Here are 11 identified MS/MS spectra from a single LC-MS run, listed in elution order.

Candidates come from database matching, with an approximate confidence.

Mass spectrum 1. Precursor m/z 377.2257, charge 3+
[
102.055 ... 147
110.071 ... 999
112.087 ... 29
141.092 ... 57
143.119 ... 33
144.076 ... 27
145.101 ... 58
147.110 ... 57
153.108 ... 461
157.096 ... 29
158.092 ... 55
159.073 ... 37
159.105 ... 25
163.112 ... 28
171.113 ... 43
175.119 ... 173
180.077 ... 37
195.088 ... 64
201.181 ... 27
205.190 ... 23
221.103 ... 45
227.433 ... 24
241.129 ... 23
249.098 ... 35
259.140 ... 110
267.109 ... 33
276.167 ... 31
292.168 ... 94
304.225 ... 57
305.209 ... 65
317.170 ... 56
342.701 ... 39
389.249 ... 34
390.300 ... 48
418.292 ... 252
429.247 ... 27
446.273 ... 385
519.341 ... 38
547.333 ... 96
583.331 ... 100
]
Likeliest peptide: (itraq8)-LEHGLTR
Certainty: 99%
Modified residues: an iTRAQ 8-plex tag on the N-terminus
Formula: C42[13C]7H84N15[15N]O14
Matched intensity: 73%
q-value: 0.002
Protein match: VPS50 subunit of EARP/GARPII complex (VPS50, A0A452EEJ7)
Residues: 376-382
Organism: Capra hircus
Labelled peaks:
* 175.119 = y1
* 276.167 = y2
* 389.249 = y3
* 446.273 = y4
* 583.331 = y5
* 292.168 = y5^2
* 418.292 = b1
* 547.333 = b2
* 342.701 = b3^2
* 158.092 = y1-17
* 259.140 = y2-17
* 429.247 = y4-17
* 390.300 = a1
* 519.341 = a2
* 143.119 = int GL-28
* 171.113 = int GL
* 195.088 = int HG
* 249.098 = int EH-18
* 267.109 = int EH
* 102.055 = immonium E
* 110.071 = immonium H
* 112.087 = immonium R-17
* 305.209 = cleaved tag

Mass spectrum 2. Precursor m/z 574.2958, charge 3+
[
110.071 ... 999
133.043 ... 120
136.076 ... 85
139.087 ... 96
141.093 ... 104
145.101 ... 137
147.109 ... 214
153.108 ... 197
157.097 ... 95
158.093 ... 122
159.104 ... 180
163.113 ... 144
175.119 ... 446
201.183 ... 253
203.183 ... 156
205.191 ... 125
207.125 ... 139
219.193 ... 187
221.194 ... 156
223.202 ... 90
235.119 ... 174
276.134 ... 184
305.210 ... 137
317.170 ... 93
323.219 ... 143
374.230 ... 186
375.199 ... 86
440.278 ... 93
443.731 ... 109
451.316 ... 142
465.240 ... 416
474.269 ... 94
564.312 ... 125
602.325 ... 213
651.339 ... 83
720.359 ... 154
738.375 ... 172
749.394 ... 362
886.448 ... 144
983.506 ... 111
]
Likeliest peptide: (itraq8)-C(cam)VSSPHFQVAER
Certainty: 99%
Modified residues: an iTRAQ 8-plex tag on the N-terminus and carbamidomethylation on C1
Formula: C67[13C]7H117N22[15N]O22S
Matched intensity: 60%
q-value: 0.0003
Labelled peaks:
* 175.119 = y1
* 375.199 = y3
* 474.269 = y4
* 602.325 = y5
* 749.394 = y6
* 886.448 = y7
* 443.731 = y7^2
* 983.506 = y8
* 465.240 = b1
* 564.312 = b2
* 651.339 = b3
* 738.375 = b4
* 158.093 = y1-17
* 720.359 = b4-18
* 207.125 = int PH-28
* 235.119 = int PH
* 276.134 = int FQ
* 110.071 = immonium H
* 133.043 = immonium C(cam)
* 305.210 = cleaved tag

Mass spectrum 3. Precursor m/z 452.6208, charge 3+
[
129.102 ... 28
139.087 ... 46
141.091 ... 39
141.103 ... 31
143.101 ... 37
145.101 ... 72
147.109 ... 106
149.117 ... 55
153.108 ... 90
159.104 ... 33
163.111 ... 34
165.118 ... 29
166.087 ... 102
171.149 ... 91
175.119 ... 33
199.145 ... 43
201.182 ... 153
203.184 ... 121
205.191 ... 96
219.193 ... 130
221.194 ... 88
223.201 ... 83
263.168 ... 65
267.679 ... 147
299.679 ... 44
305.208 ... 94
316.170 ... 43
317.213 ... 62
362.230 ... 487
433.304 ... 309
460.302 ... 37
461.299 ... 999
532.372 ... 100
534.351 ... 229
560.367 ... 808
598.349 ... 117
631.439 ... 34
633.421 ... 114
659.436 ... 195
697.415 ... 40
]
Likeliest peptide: (itraq8)-GVVVVM(ox)K(itraq8)
Certainty: 98%
Modified residues: an iTRAQ 8-plex tag on the N-terminus, oxidation on M6 and an iTRAQ 8-plex tag on K7
Formula: C47[13C]14H110N14[15N]2O15S
Matched intensity: 68%
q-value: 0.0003
Labelled peaks:
* 598.349 = y2
* 299.679 = y2^2
* 697.415 = y3
* 362.230 = b1
* 461.299 = b2
* 560.367 = b3
* 659.436 = b4
* 534.351 = y2-64
* 267.679 = y2-64^2
* 633.421 = y3-64
* 433.304 = a2
* 532.372 = a3
* 631.439 = a4
* 305.208 = cleaved tag

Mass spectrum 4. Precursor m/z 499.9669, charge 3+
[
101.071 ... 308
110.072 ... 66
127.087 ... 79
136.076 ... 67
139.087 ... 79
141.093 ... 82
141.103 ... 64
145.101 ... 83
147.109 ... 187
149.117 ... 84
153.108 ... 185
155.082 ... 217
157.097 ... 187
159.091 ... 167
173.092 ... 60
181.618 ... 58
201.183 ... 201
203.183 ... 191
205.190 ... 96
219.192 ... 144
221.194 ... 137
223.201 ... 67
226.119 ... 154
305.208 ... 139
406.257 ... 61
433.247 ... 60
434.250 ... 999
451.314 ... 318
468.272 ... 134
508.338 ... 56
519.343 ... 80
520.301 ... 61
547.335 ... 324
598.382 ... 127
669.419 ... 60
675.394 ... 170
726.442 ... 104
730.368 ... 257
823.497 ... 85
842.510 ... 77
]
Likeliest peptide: (itraq8)-EIQPGAFK(itraq8)
Certainty: 99%
Modified residues: an iTRAQ 8-plex tag on the N-terminus and an iTRAQ 8-plex tag on K8
Formula: C55[13C]14H112N16[15N]2O18
Matched intensity: 48%
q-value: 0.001
Labelled peaks:
* 451.314 = y1
* 598.382 = y2
* 669.419 = y3
* 726.442 = y4
* 823.497 = y5
* 434.250 = b1
* 547.335 = b2
* 675.394 = b3
* 406.257 = a1
* 519.343 = a2
* 226.119 = int PGA
* 101.071 = immonium Q
* 305.208 = cleaved tag

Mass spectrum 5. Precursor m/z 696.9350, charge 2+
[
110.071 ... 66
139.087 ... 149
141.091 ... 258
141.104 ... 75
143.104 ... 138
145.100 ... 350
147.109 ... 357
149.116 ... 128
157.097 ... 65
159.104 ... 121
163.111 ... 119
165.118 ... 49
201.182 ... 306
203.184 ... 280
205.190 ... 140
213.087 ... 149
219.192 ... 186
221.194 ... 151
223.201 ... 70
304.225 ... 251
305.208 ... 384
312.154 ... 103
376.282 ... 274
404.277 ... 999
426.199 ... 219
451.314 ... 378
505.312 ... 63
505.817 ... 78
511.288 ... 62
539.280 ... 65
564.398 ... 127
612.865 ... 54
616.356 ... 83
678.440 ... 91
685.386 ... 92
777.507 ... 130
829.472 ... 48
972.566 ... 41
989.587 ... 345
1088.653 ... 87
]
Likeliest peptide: (itraq8)-VPDVNIK(itraq8)
Certainty: 98%
Modified residues: an iTRAQ 8-plex tag on the N-terminus and an iTRAQ 8-plex tag on K7
Formula: C49[13C]14H109N15[15N]2O17
Matched intensity: 43%
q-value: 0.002
Protein match: AHNAK nucleoprotein (AHNAK, A0A452EQJ4)
Residues: 2196-2202
Organism: Capra hircus
Labelled peaks:
* 451.314 = y1
* 564.398 = y2
* 678.440 = y3
* 777.507 = y4
* 989.587 = y6
* 404.277 = b1
* 616.356 = b3
* 829.472 = b5
* 972.566 = y6-17
* 376.282 = a1
* 312.154 = int PDV
* 539.280 = int PDVNI
* 305.208 = cleaved tag

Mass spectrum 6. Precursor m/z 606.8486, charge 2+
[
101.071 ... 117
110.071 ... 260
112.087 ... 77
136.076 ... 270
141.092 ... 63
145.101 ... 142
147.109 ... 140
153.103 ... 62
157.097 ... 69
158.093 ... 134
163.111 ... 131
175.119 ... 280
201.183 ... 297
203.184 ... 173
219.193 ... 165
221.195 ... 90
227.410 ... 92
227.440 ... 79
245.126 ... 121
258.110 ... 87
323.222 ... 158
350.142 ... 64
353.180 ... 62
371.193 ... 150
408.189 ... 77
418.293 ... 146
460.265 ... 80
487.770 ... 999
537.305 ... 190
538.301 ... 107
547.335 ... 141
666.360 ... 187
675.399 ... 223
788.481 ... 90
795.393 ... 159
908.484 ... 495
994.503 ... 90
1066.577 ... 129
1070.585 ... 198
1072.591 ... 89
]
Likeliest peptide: (itraq8)-LEQLYSR
Certainty: 98%
Modified residues: an iTRAQ 8-plex tag on the N-terminus
Formula: C47[13C]7H89N14[15N]O16
Matched intensity: 35%
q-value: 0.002
Labelled peaks:
* 175.119 = y1
* 538.301 = y4
* 666.360 = y5
* 795.393 = y6
* 418.293 = b1
* 547.335 = b2
* 675.399 = b3
* 788.481 = b4
* 158.093 = y1-17
* 245.126 = y2-17
* 408.189 = y3-17
* 353.180 = int EQL-18
* 371.193 = int EQL
* 101.071 = immonium Q
* 112.087 = immonium R-17
* 136.076 = immonium Y

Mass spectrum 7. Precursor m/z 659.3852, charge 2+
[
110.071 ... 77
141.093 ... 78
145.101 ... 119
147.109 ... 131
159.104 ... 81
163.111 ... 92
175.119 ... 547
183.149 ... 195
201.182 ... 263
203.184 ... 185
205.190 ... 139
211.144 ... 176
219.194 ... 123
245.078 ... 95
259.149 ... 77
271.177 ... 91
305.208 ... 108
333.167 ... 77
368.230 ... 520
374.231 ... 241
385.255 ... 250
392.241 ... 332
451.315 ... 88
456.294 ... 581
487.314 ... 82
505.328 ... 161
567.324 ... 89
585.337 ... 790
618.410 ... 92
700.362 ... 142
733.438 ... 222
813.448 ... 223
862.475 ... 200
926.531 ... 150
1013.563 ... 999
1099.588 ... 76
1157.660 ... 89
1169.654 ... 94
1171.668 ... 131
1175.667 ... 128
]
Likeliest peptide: (itraq8)-SIIDEAPLR
Certainty: 99%
Modified residues: an iTRAQ 8-plex tag on the N-terminus
Formula: C51[13C]7H100N15[15N]O18
Matched intensity: 59%
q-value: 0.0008
Protein match: Rab GTPase-binding effector protein 2 (RABEP2, A0A452FRQ6)
Residues: 569-577
Organism: Capra hircus
Labelled peaks:
* 175.119 = y1
* 385.255 = y3
* 456.294 = y4
* 585.337 = y5
* 700.362 = y6
* 813.448 = y7
* 926.531 = y8
* 392.241 = b1
* 505.328 = b2
* 618.410 = b3
* 733.438 = b4
* 862.475 = b5
* 271.177 = y2-17
* 368.230 = y3-17
* 567.324 = y5-18
* 487.314 = b2-18
* 183.149 = int PL-28
* 211.144 = int PL
* 245.078 = int DE

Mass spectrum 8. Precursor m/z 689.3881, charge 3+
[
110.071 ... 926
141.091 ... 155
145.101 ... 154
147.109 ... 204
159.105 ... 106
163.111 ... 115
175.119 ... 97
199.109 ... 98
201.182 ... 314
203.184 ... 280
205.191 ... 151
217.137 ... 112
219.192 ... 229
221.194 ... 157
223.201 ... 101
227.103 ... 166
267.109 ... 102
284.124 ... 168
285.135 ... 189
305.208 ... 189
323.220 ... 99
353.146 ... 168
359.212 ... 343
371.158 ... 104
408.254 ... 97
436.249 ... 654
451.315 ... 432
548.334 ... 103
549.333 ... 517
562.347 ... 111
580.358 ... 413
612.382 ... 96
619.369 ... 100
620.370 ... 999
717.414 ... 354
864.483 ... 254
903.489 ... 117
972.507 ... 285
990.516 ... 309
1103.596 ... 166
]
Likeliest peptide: (itraq8)-MIAPEGSLVFHEK(itraq8)
Certainty: 99%
Modified residues: an iTRAQ 8-plex tag on the N-terminus and an iTRAQ 8-plex tag on K13
Formula: C80[13C]14H152N22[15N]2O25S
Matched intensity: 67%
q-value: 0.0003
Protein match: Phosphatidylinositol transfer protein beta isoform (PITPNB, A0A8C2R903)
Residues: 74-86
Organism: Capra hircus
Labelled peaks:
* 451.315 = y1
* 580.358 = y2
* 359.212 = y3^2
* 864.483 = y4
* 436.249 = b1
* 549.333 = b2
* 620.370 = b3
* 903.489 = b6
* 990.516 = b7
* 1103.596 = b8
* 562.347 = y2-18
* 972.507 = b7-18
* 408.254 = a1
* 199.109 = int PE-28
* 227.103 = int PE
* 267.109 = int HE
* 284.124 = int PEG
* 285.135 = int FH
* 110.071 = immonium H
* 305.208 = cleaved tag

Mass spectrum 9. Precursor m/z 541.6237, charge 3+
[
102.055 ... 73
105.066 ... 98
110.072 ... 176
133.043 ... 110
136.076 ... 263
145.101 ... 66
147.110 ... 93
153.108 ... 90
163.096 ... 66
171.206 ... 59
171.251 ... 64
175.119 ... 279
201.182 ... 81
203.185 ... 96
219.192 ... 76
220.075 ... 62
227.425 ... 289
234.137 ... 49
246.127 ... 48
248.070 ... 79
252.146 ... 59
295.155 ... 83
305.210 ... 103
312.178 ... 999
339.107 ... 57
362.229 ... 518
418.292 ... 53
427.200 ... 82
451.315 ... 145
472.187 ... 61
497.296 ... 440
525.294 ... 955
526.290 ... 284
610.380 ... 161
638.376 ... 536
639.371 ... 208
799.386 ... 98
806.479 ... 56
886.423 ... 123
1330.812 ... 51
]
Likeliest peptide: (itraq8)-GYLVSC(cam)LVDHR
Certainty: 99%
Modified residues: an iTRAQ 8-plex tag on the N-terminus and carbamidomethylation on C6
Formula: C64[13C]7H115N20[15N]O20S
Matched intensity: 70%
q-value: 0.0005
Labelled peaks:
* 175.119 = y1
* 312.178 = y2
* 427.200 = y3
* 799.386 = y6
* 886.423 = y7
* 362.229 = b1
* 525.294 = b2
* 638.376 = b3
* 295.155 = y2-17
* 806.479 = b5-18
* 497.296 = a2
* 610.380 = a3
* 220.075 = int SC(cam)-28
* 248.070 = int SC(cam)
* 110.072 = immonium H
* 133.043 = immonium C(cam)
* 136.076 = immonium Y
* 305.210 = cleaved tag

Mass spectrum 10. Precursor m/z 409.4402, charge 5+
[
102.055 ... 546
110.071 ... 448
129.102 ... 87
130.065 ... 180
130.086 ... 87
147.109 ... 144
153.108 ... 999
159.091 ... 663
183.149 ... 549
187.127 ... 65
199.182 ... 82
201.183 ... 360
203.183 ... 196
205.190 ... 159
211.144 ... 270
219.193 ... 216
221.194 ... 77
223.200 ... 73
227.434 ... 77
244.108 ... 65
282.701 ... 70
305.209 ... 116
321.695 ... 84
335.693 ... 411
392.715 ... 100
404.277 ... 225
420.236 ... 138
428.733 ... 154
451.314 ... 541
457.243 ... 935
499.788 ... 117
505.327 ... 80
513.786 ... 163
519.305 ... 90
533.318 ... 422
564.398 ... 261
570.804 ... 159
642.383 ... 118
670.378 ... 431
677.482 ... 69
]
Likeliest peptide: (itraq8)-VEHWGLNEPLLK(itraq8)
Certainty: 99%
Modified residues: an iTRAQ 8-plex tag on the N-terminus and an iTRAQ 8-plex tag on K12
Formula: C81[13C]14H151N23[15N]2O24
Matched intensity: 67%
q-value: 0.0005
Labelled peaks:
* 451.314 = y1
* 564.398 = y2
* 282.701 = y2^2
* 677.482 = y3
* 404.277 = b1
* 533.318 = b2
* 670.378 = b3
* 335.693 = b3^2
* 428.733 = b4^2
* 457.243 = b5^2
* 513.786 = b6^2
* 570.804 = b7^2
* 505.327 = a2
* 642.383 = a3
* 183.149 = int PL-28
* 211.144 = int PL
* 244.108 = int WG
* 102.055 = immonium E
* 110.071 = immonium H
* 159.091 = immonium W
* 305.209 = cleaved tag

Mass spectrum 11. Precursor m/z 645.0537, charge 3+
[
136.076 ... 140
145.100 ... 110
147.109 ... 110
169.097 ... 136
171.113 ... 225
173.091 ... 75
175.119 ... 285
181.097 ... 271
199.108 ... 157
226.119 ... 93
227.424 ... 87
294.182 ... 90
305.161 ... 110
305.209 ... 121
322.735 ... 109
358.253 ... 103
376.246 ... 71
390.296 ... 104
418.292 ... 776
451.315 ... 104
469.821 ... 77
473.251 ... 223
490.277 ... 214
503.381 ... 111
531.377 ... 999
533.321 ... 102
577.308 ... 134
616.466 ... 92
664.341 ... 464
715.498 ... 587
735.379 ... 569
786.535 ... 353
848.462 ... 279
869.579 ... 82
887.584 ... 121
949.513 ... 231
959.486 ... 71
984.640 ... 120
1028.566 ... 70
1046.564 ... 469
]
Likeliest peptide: (itraq8)-LLLAATPTLASSPAFR
Certainty: 99%
Modified residues: an iTRAQ 8-plex tag on the N-terminus
Formula: C82[13C]7H149N22[15N]O24
Matched intensity: 82%
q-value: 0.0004
Labelled peaks:
* 175.119 = y1
* 490.277 = y4
* 577.308 = y5
* 664.341 = y6
* 735.379 = y7
* 848.462 = y8
* 949.513 = y9
* 1046.564 = y10
* 418.292 = b1
* 531.377 = b2
* 715.498 = b4
* 786.535 = b5
* 887.584 = b6
* 984.640 = b7
* 305.161 = y2-17
* 473.251 = y4-17
* 869.579 = b6-18
* 503.381 = a2
* 616.466 = a3
* 169.097 = int PA
* 171.113 = int TP-28
* 173.091 = int AT
* 181.097 = int TP-18
* 199.108 = int TP

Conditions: Sample species: Capra hircus. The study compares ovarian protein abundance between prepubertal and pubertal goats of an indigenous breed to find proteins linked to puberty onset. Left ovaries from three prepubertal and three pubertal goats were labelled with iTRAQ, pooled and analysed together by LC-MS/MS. Recorded for this sample: strain: Anhui white goat; material: ovary; itraq mix: prepubertal and pubertal ovaries. The digestion used trypsin. Instrument: Q Exactive HF.